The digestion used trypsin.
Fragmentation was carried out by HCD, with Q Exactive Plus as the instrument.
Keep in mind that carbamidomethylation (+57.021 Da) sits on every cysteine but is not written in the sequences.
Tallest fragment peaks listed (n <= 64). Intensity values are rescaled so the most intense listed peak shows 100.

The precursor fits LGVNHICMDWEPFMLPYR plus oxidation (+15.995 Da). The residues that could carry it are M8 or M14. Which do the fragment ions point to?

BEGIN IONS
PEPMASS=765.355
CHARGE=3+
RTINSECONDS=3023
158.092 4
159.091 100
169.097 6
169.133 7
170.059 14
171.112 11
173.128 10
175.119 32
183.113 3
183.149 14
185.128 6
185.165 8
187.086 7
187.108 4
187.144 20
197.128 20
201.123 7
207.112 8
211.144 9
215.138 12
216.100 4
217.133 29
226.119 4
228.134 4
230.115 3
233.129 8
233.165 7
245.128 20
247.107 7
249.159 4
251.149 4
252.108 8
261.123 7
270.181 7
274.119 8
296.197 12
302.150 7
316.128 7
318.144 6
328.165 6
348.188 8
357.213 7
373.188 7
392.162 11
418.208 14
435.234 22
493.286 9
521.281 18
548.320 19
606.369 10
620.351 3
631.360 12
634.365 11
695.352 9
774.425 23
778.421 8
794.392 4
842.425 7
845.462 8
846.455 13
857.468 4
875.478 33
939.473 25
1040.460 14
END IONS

The answer is M14, corresponding to LGVNHICMDWEPFM[+15.9949]LPYR. On the basis of y5 at 695.352, y7 at 939.473 and b9 at 1040.460, the site that fits is M14, not M8.

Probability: 99%
Fragment matches: y1-17 158.092 | immonium W 159.091 | b2 171.112 | y1 175.119 | b3 270.181 | int(PFM[+15.9949]) 392.162 | y3-17 418.208 | y3 435.234 | a5 493.286 | b5 521.281 | y4 548.320 | a6 606.369 | b6 634.365 | y5 695.352 | y6-64 778.421 | b7 794.392 | y6 842.425 | y7-64 875.478 | y7 939.473 | b9 1040.460